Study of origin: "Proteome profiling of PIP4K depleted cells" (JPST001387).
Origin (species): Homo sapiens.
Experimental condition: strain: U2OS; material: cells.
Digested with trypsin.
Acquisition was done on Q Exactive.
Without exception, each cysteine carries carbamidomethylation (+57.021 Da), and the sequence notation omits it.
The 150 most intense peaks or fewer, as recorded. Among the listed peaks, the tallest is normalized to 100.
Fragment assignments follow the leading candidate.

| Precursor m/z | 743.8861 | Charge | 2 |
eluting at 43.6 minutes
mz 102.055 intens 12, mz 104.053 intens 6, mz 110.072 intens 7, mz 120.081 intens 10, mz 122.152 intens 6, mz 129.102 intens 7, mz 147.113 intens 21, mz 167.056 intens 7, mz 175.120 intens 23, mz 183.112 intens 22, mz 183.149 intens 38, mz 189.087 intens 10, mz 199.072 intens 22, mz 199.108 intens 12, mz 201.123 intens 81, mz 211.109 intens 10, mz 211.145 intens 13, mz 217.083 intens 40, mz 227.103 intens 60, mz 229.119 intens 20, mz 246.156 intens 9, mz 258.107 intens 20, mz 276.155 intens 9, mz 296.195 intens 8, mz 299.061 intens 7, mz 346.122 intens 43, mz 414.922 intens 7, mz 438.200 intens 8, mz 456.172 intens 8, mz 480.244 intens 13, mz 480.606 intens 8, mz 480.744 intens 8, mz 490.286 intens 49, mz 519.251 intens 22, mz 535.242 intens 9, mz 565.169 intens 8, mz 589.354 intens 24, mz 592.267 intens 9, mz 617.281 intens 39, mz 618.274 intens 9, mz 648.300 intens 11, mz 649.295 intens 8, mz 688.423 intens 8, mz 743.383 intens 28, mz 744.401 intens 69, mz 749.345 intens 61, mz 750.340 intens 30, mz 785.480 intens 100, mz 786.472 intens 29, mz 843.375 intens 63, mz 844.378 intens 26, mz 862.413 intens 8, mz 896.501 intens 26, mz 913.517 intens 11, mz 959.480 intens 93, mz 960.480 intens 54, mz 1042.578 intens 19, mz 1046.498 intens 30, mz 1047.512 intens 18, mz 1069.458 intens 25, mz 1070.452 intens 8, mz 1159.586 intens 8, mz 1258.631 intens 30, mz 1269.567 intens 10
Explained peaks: y1 at 147.11, y2 at 276.16, y4 at 490.29, y5 at 589.35, y6 at 688.42, y7 at 785.48, y9 at 1042.58, b2 at 229.12, y1-H2O at 129.10, y8-NH3 at 896.50, b2-H2O at 211.11, a1 at 102.06, a2 at 201.12, PVV internal at 296.20, SEE internal at 346.12
Best match: EVSEEQPVVTLEK [very high, 99%]
Calculated mass: 1485.7563 Da; Precursor mass error: +0.9 ppm; Intensity explained: 29%; Bonds covered: 8 of 12; Protein's organism: Homo sapiens; Neutral mass: 1485.758 Da
Another precursor seems to contribute: HGGPGPGGPEPELSPITEGSEAR/3 at m/z 743.36, with y1 at 175.12, y2 at 246.16, y5 at 519.25, b8 at 617.28, y7 at 749.35, b10 at 843.38, y9 at 959.48